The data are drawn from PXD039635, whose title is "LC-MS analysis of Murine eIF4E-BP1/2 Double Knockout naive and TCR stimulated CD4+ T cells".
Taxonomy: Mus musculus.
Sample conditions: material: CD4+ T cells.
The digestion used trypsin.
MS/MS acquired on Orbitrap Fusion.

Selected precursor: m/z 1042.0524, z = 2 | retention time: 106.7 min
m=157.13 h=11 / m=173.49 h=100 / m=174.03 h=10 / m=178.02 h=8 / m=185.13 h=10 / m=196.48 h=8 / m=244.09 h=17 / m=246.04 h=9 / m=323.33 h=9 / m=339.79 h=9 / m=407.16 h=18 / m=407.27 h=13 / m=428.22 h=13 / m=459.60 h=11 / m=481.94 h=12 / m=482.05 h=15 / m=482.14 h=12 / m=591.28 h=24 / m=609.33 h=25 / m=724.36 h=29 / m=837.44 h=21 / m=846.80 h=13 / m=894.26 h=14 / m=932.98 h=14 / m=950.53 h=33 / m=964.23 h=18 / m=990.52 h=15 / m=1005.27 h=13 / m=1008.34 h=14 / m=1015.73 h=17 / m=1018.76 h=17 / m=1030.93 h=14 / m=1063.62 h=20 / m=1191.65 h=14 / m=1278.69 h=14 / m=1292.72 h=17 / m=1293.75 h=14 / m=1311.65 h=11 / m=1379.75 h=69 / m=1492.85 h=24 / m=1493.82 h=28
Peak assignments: 407.27 y3, 609.33 y5, 724.36 y6, 837.44 y7, 950.53 y8, 1063.62 y9, 1292.72 y11, 1379.75 y12, 1492.85 y13, 185.13 b2, 428.22 b4, 591.28 b5, 157.13 a2, 244.09 internal QD, 407.16 internal QDY
Match: AIQDYLSTQLLLDSDFLK
Certainty: secure, 99%
Other possibilities: n/a
Mods: none
Theoretical neutral mass: 2082.0885 Da
Explained intensity: 44%
Backbone bonds with an ion: 11 of 17
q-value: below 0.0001
Protein: Phosphatidylinositol 3,4,5-trisphosphate 5-phosphatase 1 (Inpp5d, Q9ES52)
Location: 186-203